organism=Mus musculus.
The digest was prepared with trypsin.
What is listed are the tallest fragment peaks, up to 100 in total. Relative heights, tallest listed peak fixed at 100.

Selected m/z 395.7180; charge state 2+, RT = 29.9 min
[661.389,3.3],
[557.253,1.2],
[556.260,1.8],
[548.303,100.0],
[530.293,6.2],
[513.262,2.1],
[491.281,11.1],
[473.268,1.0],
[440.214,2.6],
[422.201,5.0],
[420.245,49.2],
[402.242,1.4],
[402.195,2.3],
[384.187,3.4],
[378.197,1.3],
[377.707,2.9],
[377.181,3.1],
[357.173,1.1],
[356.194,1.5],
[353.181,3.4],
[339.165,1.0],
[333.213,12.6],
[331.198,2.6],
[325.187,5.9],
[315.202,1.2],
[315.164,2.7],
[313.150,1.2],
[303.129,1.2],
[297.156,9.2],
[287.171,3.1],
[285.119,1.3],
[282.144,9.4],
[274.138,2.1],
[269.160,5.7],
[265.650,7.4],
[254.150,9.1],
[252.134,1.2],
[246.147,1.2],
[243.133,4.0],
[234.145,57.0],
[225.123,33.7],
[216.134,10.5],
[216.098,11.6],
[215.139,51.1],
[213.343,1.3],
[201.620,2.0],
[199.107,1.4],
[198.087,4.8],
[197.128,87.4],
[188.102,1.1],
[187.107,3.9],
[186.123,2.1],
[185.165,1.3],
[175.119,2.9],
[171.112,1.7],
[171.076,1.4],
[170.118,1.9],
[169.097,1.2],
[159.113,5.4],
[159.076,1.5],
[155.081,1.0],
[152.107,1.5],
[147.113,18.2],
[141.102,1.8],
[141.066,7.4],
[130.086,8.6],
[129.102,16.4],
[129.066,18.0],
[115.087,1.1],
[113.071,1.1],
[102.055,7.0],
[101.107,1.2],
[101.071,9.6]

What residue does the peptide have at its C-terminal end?
The residue is lysine (K).

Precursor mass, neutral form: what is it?
789.421 Da, i.e. (m/z − 1.00728) × 2.

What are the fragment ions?
y1 +K at 147.11 | y2 +S at 234.15 | y3 +V at 333.21 | y4 +S at 420.25 | y5 +A at 491.28 | y5^2 at 246.15 | y6 +G at 548.30 | y7 +L at 661.39 | y7^2 at 331.20 | b2 +EL at 243.13 | y1-H2O at 129.10 | y1-NH3 at 130.09 | y2-H2O at 216.13 | y3-H2O at 315.20 | y4-H2O^2 at 201.62 | y5-H2O at 473.27 | y6-H2O at 530.29 | y6-H2O^2 at 265.65 | b2-H2O at 225.12 | b3-H2O at 282.14 | b4-H2O at 353.18 | b5-H2O at 440.21 | a1 at 102.06 | a2 at 215.14 | int GA-CO at 101.07 | int GA at 129.07 | int AS-H2O at 141.07 | int AS at 159.08 | int SV-CO at 159.11 | int SV-H2O at 169.10 | int LG at 171.11 | int SV at 187.11 | int GAS-H2O at 198.09 | int GAS at 216.10 | int SVS at 274.14 | int GASV at 315.16 | imm(K) at 101.11

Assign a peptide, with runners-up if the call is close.
ELGASVSK, confident, 99%